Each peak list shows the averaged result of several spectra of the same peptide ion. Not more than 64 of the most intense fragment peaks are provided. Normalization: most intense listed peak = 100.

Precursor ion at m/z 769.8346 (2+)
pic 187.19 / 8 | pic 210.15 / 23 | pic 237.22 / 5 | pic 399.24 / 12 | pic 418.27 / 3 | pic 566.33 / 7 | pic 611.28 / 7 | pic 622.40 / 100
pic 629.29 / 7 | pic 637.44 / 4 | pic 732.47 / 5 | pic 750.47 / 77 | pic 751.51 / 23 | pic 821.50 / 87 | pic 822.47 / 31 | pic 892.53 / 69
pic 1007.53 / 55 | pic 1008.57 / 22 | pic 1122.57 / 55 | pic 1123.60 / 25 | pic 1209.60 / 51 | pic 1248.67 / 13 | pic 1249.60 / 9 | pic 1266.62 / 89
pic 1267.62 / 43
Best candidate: GGSAGSDDAAQGGWFR - firm
Molecular formula: C64H91N21O24
Bonds covered: 8 of 15
Order not shown by the fragments: G1-A4, G12-R16
Ion assignments:
y5 622.40
y6 750.47
y7 821.50
y8 892.53
y9 1007.53
y10 1122.57
y11 1209.60
y12 1266.62
y6-H2O 732.47
y12-H2O 1248.67
b6-H2O 399.24
b8-H2O 629.29
y6 M+1 751.51
y7 M+1 822.47
y9 M+1 1008.57
y10 M+1 1123.60
y12 M+1 1267.62

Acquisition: The sample analysed here came from Zea mays. The technique used to fragment the peptides was HCD. The fragment scans are low resolution (about ±0.5 m/z).